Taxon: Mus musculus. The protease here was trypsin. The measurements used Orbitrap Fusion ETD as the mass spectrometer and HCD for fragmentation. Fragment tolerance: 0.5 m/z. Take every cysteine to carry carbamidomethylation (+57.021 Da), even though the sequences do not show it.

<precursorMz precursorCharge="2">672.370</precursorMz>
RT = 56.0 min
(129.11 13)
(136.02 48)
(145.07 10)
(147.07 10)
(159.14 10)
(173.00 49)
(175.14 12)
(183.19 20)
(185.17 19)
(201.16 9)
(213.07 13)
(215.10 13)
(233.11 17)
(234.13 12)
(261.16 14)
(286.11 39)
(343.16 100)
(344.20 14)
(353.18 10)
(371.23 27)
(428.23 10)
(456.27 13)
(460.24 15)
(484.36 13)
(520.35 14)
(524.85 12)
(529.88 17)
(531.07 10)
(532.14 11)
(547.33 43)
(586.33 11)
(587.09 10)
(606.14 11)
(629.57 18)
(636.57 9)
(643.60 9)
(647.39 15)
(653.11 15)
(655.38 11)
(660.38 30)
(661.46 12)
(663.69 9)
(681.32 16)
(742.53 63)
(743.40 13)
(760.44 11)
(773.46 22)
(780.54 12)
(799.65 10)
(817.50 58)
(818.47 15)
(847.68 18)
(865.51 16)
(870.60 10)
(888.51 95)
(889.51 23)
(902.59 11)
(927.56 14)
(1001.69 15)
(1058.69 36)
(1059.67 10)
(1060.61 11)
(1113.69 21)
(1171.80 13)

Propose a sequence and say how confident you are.
#1 (+43.01)-ELGIAGLYLHSK 0.90

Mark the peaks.
y1 (147.07); y2 (234.13); y3 (371.23); y4 (484.36); y5 (647.39); y6 (760.44); y7 (817.50); y8 (888.51); y9 (1001.69); y10 (1058.69); y10 2+ (529.88); y11 (1171.80); y11 2+ (586.33); b1 (173.00); b2 (286.11); b3 (343.16); b4 (456.27); y1-H2O (129.11); y3-H2O (353.18); a1 (145.07); a4 (428.23); Y immonium (136.02); y7 M+1 (818.47); y8 M+1 (889.51); y10 M+1 (1059.67)

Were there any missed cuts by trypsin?
It has none.